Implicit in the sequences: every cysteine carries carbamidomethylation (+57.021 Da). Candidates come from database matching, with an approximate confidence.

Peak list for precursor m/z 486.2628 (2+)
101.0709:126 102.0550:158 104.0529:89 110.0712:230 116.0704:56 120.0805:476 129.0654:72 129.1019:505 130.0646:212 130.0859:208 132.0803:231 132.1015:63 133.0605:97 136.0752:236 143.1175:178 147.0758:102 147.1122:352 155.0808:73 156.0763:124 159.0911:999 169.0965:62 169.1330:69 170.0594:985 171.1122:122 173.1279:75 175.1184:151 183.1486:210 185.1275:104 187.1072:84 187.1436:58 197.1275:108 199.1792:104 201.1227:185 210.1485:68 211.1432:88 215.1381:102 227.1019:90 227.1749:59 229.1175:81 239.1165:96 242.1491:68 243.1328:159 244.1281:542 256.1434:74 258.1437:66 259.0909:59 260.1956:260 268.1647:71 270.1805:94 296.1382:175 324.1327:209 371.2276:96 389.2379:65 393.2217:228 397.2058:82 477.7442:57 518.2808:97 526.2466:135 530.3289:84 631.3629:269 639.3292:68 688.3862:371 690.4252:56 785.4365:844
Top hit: WPGLEELK - high
Precursor mass error: -1.4 ppm; Matched intensity: 42%; Bond coverage: 7 of 7; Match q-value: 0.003; Residues whose order the peaks leave open: none
Peaks accounted for:
- 102.06: imm(E)
- 129.10: y1-H2O
- 130.09: y1-NH3
- 147.11: y1
- 159.09: imm(W)
- 256.14: a2
- 260.20: y2
- 268.16: int PGL
- 371.23: y3-H2O
- 389.24: y3
- 393.22: y7(2+)
- 397.21: int PGLE
- 477.74: parent-NH3(2+)
- 518.28: y4
- 526.25: int PGLEE
- 631.36: y5
- 639.33: int PGLEEL
- 688.39: y6
- 785.44: y7

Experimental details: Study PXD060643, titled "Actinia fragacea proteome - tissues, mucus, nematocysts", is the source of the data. Organism(s): Actinia fragacea. The peptides result from digestion with trypsin. The measurements used Q Exactive HF as the mass spectrometer and HCD for fragmentation.